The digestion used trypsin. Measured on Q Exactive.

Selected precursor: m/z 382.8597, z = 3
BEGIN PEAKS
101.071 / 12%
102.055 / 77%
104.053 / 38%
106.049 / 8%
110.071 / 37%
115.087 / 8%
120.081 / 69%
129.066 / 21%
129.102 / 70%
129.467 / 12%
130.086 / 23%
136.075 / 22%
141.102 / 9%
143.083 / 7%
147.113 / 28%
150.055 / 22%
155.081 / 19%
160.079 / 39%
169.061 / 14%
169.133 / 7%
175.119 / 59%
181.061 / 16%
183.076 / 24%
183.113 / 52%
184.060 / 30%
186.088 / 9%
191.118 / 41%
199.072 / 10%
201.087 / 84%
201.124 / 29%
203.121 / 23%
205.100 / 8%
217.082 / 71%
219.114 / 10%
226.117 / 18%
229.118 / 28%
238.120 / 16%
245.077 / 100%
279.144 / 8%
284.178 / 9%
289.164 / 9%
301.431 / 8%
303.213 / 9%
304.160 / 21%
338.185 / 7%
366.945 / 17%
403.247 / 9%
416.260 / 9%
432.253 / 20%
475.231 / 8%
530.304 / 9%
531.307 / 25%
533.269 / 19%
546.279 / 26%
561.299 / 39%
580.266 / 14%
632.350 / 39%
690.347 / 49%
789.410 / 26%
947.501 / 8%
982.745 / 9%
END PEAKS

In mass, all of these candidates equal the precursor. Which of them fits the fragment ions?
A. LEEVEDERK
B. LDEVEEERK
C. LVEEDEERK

B, LDEVEEERK. The counts of b and y ions that match are 3 for A, 7 for B and 4 for C.

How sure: 99%
Fragment annotation: 147.113 is y1 | 303.213 is y2 | 432.253 is y3 | 561.299 is y4 | 690.347 is y5 | 789.410 is y6 | 229.118 is b2 | 129.102 is y1-18 | 130.086 is y1-17 | 201.124 is a2 | 102.055 is imm. E